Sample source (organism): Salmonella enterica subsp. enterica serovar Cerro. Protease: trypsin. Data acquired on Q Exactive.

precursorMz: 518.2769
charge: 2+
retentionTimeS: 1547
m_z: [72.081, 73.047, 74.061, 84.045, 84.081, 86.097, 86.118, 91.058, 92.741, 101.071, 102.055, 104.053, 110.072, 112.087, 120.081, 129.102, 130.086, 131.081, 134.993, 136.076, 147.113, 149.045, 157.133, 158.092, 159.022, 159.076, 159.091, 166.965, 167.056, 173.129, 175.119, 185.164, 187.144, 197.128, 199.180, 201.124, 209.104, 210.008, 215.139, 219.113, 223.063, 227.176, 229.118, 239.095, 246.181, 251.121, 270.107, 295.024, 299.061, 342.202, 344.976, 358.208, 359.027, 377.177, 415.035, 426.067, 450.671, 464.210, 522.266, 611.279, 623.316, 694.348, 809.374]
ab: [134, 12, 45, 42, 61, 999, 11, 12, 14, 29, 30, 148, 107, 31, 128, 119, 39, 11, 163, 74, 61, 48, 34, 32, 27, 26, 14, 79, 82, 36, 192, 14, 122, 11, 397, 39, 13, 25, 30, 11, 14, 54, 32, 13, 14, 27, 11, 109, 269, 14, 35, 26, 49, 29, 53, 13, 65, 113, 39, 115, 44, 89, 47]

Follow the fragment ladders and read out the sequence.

Converting the precursor at m/z 518.2769 (2+) to neutral mass gives 1034.539 Da.

Start at 19.018 (water plus a proton) and follow the y series from the C-terminus:
y1 175.119: +156.101 = R
y 522.266: +347.147 = a stretch that the mass alone does not identify
y 623.316: +101.050 = T
y 694.348: +71.032 = A
y 809.374: +115.026 = D
MH+ exceeds the last y ion by 226.17, corresponding to a gap consistent with L/I + L/I

b-ion series, N-terminus onward, starting at 1.007 (a proton):
b2 227.176: +226.169 = a gap consistent with L/I + L/I
b3 342.202: +115.026 = D

So far the sequence reads [226.169 Da]DAT[347.147 Da]R, with masses in place of the unread parts.

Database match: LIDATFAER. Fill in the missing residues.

Gap 226.169 -> LI (226.168)
Gap 347.147 -> FAE (347.148)
Its calculated mass is 1034.540 Da, and the precursor gives 1034.539.

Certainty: 99%
Marked peaks:
mz,ion
175.119,y1+
522.266,y4+
623.316,y5+
694.348,y6+
809.374,y7+
227.176,b2+
342.202,b3+
158.092,y1-NH3+
199.180,a2+
201.124,internal ID-CO
219.113,internal FA
229.118,internal ID
74.061,imm(T)
84.045,imm(E-H2O)
86.097,imm(L/I)
102.055,imm(E)
112.087,imm(R-NH3)
120.081,imm(F)